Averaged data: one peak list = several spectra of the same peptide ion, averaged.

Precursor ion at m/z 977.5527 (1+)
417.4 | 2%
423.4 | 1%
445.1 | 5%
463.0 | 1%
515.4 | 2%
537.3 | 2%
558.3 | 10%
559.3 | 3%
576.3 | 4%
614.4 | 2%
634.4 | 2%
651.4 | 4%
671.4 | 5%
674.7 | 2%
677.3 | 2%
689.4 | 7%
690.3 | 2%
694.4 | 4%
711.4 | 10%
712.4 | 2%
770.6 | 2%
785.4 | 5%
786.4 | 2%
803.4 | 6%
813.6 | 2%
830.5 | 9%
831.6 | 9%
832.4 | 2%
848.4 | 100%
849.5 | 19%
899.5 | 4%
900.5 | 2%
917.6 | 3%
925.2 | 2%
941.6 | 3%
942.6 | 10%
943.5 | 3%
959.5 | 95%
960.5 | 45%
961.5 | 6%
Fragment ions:
- b5-H2O, 558.3
- b5-H2O isotope, 559.3
- y5, 614.4
- b6-H2O, 671.4
- y6, 711.4
- y6 isotope, 712.4
- b7-H2O, 785.4
- b7-H2O isotope, 786.4
- y7-H2O, 830.5
- y7, 848.4
- y7 isotope, 849.5
- parent-H2O, 959.5
Best match: EHPVLLNR
Conf.: 0.99
Calculated monoisotopic mass: 976.5454 Da; Intensity explained: 66%; Backbone bonds with an ion: 3 of 7; Protein: DNA-directed RNA polymerase subunit beta' (rpoC, P0A8T7); Position in protein: 418-425

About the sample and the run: Sample from Escherichia coli. Ion dissociation was performed by CID. Fragment tolerance: 0.5 m/z.